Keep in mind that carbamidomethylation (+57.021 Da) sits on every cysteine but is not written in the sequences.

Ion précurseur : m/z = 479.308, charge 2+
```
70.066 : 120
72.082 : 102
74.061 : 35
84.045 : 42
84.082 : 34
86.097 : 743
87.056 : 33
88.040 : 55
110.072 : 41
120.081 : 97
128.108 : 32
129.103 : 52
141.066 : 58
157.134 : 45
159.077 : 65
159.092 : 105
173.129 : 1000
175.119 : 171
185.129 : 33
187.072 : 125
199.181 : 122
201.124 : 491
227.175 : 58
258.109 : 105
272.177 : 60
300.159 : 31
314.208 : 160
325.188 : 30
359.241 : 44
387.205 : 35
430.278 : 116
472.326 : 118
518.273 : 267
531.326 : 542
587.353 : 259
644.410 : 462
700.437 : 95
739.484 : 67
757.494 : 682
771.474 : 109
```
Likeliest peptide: SILLTALAR
P(correct): 99%
Next best: n/a
Modifications: none
Intensity explained: 70%
Fragment ions: 175.119 y1; 359.241 y3; 430.278 y4; 531.326 y5; 644.410 y6; 757.494 y7; 201.124 b2; 314.208 b3; 739.484 y7-H2O; 173.129 a2; 157.134 int. AL-CO; 185.129 int. AL; 199.181 int. IL-CO; 227.175 int. IL; 74.061 immonium T; 86.097 immonium L/I

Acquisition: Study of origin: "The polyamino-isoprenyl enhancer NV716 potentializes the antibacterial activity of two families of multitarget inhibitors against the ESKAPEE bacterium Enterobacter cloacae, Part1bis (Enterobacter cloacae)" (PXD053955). Organism: Enterobacter cloacae. Conditions of this sample: strain: ATCC 23355; material: cell lysate; extract: streptavidin enrichment of click-labelled proteins. The digesting enzyme was trypsin. For these measurements the instrument was Q Exactive Plus. Charge deconvolution was applied to those fragments whose charge was readable.